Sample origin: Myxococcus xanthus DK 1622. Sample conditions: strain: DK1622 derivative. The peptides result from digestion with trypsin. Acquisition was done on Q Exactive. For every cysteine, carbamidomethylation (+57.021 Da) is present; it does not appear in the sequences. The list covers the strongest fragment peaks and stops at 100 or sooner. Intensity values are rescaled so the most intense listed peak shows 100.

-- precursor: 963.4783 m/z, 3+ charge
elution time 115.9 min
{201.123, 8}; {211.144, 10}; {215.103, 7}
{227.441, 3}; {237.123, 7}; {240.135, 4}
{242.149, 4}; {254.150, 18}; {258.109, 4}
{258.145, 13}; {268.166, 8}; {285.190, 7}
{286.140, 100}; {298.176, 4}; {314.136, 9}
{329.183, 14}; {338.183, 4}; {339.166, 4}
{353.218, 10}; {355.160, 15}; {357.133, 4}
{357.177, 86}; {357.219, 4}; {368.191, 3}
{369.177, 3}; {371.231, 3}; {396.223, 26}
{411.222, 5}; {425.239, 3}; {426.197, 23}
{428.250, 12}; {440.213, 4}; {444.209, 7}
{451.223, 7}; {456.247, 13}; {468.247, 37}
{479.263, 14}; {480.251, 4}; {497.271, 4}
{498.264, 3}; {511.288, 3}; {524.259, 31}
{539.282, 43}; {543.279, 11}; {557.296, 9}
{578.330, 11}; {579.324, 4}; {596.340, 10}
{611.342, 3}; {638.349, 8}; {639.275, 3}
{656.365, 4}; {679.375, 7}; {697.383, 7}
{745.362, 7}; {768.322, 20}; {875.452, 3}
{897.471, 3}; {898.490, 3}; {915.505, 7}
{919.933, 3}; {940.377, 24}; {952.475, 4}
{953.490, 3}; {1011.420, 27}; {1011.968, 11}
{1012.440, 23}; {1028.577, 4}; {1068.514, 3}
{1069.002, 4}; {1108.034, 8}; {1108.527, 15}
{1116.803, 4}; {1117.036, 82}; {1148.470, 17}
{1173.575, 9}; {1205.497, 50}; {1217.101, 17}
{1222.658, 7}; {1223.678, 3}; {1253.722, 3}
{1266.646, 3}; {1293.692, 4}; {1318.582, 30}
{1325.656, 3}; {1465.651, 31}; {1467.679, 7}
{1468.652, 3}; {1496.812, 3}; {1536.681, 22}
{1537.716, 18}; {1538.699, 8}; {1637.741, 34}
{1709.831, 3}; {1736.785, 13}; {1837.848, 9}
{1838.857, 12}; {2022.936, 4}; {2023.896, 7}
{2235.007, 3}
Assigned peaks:
y_2 +YR	338.183
y_3 +W	524.259
y_5 +ED	768.322
y_7 +GD	940.377
y_8 +A	1011.420
y_9 +H	1148.470
y_10 +G	1205.497
y_11 +L	1318.582
y_12 +F	1465.651
y_13 +A	1536.681
y_14 +T	1637.741
y_15 +V	1736.785
y_16 +T	1837.848
y_18 +GQ	2022.936
y_18(2+)	1011.968
y_19(2+) +L	1068.514
y_20(2+) +P	1117.036
y_21(2+) +L	1173.575
y_22(2+) +S	1217.101
y_23(2+) +V	1266.646
b_3 +AVD	286.140
b_4 +A	357.177
b_5 +V	456.247
b_6 +S	543.279
b_7 +L	656.365
y_20-H2O(2+)	1108.034
y_20-NH3(2+)	1108.527
b_4-H2O	339.166
b_7-H2O	638.349
a_3	258.145
a_4	329.183
a_5	428.250
int. SL	201.123
int. LP	211.144
int. VD	215.103
int. PLG	268.166
int. SLP	298.176
int. AVSL	371.231
int. PLGQ	396.223
int. PLGQT	497.271
int. PLGQTV	596.340
y_16 isotope	1838.857
Possible sequences:
#1 AVDAVSLPLGQTVTAFLGHAGDEDWYR - 99%
Modifications: none
Elemental formula: C130H194N34O41
Monoisotopic mass: 2887.4141 Da
Error: -0.3 ppm
Share of listed intensity explained: 65%
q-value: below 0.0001
Source protein: Uncharacterized protein (MXAN_4912, Q1D2Q4)
Species: Myxococcus xanthus